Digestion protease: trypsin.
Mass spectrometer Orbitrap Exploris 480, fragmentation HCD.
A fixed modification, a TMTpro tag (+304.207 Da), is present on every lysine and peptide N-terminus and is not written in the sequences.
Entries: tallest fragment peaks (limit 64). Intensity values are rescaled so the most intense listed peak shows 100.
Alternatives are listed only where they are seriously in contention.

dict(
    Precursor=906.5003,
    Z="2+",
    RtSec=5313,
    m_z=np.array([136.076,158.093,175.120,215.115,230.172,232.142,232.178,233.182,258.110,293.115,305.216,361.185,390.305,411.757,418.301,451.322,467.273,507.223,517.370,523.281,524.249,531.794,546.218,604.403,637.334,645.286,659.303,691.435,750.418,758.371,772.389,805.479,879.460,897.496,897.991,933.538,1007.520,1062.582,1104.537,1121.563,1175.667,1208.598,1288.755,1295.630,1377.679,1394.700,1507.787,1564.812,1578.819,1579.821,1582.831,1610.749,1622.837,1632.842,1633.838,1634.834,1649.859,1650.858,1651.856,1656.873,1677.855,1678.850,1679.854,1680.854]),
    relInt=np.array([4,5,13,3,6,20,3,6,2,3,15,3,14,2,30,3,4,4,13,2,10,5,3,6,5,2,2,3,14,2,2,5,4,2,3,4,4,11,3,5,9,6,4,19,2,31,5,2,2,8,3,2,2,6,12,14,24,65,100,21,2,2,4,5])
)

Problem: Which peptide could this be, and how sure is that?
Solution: IVSSNQELIYEGR
Assignment confidence: 99%

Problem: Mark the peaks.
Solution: 136.076 -> Imm-Y, 158.093 -> y1-NH3, 175.120 -> y1, 215.115 -> y2-NH3, 232.142 -> y2, 258.110 -> internal QE, 293.115 -> internal YE, 305.216 -> cleaved tag, 361.185 -> y3, 390.305 -> a1, 418.301 -> b1, 507.223 -> y4-NH3, 517.370 -> b2, 524.249 -> y4, 604.403 -> b3, 637.334 -> y5, 691.435 -> b4, 750.418 -> y6, 805.479 -> b5, 879.460 -> y7, 897.496 -> parent-H2O 2+, 897.991 -> parent-NH3 2+, 933.538 -> b6, 1007.520 -> y8, 1062.582 -> b7, 1104.537 -> y9-NH3, 1121.563 -> y9, 1175.667 -> b8, 1208.598 -> y10, 1288.755 -> b9, 1295.630 -> y11, 1377.679 -> y12-NH3, 1394.700 -> y12

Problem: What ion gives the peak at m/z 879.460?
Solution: m/z 879.460 represents y7, namely the last 7 residues (ELIYEGR), charge 1+.

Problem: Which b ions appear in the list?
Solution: b1, b2, b3, b4, b5, b6, b7, b8 and b9.

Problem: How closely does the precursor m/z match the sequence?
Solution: Error +6.1 ppm vs. calculated m/z 906.4948.

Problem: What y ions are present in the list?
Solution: y1, y2, y3, y4, y5, y6, y7, y8, y9, y10, y11 and y12.